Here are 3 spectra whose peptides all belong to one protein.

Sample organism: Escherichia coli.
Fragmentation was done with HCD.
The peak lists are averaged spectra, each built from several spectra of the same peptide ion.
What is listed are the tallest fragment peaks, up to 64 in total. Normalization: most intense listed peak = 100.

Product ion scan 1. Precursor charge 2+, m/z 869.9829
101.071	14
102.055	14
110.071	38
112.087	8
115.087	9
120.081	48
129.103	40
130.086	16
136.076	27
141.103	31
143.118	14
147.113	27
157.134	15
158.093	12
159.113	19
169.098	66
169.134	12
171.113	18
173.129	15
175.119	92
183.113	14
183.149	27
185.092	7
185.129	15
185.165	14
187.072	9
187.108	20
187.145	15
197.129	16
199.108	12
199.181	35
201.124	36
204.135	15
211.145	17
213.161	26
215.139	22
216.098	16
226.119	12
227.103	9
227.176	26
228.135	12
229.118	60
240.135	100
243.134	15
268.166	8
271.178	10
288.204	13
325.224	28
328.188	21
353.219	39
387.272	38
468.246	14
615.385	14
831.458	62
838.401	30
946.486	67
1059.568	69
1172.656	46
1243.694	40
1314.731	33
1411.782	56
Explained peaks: 102.055 is imm. E, 112.087 is imm. R-NH3, 158.093 is y1-NH3, 175.119 is y1, 201.124 is a2, 229.118 is b2, 240.135 is PAA internal, 268.166 is VPA internal, 271.178 is y2-NH3, 288.204 is y2, 328.188 is b3, 353.219 is PAAL internal, 387.272 is y3, 615.385 is y5, 831.458 is y7, 946.486 is y8, 1059.568 is y9, 1172.656 is y10, 1243.694 is y11, 1314.731 is y12, 1411.782 is y13
Peptide call: IDVPAALIDSEIDVLR, probability 0.99

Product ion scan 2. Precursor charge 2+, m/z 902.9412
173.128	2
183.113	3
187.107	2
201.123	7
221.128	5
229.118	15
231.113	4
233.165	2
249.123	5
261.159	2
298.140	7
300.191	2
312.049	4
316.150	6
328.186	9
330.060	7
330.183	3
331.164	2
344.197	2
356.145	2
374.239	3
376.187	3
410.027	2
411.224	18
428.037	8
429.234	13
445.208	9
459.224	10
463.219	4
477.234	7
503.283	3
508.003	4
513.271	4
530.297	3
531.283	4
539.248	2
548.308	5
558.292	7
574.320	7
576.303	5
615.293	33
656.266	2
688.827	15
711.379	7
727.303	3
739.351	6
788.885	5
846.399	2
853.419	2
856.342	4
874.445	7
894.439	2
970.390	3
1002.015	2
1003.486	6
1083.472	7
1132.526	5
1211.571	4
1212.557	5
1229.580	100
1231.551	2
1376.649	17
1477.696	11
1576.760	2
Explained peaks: 201.123 is a2, 221.128 is TF-CO internal, 229.118 is b2, 231.113 is TF-H2O internal, 249.123 is TF internal, 298.140 is DVT-H2O internal, 300.191 is a3, 316.150 is DVT internal, 328.186 is b3, 356.145 is PEE internal, 374.239 is y3, 411.224 is b4-H2O, 429.234 is b4, 463.219 is DVTF internal, 503.283 is y4, 548.308 is a5, 558.292 is b5-H2O, 574.320 is y5, 576.303 is b5, 615.293 is y10^2, 656.266 is PEEYH internal, 688.827 is y11^2, 711.379 is y6, 727.303 is PEEYHA internal, 739.351 is y12^2, 788.885 is y13^2, 846.399 is y14^2, 874.445 is y7, 1003.486 is y8, 1132.526 is y9, 1211.571 is y10-H2O, 1212.557 is y10-NH3, 1229.580 is y10, 1376.649 is y11, 1477.696 is y12, 1576.760 is y13
Peptide call: IDVTFPEEYHAENLK, probability 0.99

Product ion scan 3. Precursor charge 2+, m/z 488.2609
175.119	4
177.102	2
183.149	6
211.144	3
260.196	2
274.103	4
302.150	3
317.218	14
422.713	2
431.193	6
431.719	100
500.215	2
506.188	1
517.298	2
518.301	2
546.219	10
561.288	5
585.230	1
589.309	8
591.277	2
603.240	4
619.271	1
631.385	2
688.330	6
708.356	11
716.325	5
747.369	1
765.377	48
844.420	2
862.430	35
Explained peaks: 183.149 is a2, 211.144 is b2, 260.196 is y2, 302.150 is PGF internal, 317.218 is y3, 422.713 is y8-H2O^2, 431.193 is PGFE internal, 431.719 is y8^2, 546.219 is PGFED internal, 561.288 is y5, 603.240 is PGFEDG internal, 688.330 is a7, 708.356 is y6, 716.325 is b7, 747.369 is y7-H2O, 765.377 is y7, 844.420 is y8-H2O, 862.430 is y8
Peptide call: IPGFEDGIK, probability 0.99

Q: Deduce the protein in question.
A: Trigger factor (tig, P0A850).

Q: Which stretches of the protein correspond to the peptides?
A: IPGFEDGIK (195-203), IDVTFPEEYHAENLK (213-227), IDVPAALIDSEIDVLR (300-315).

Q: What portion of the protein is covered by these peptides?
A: That is 40 of 432 residues, so 9%.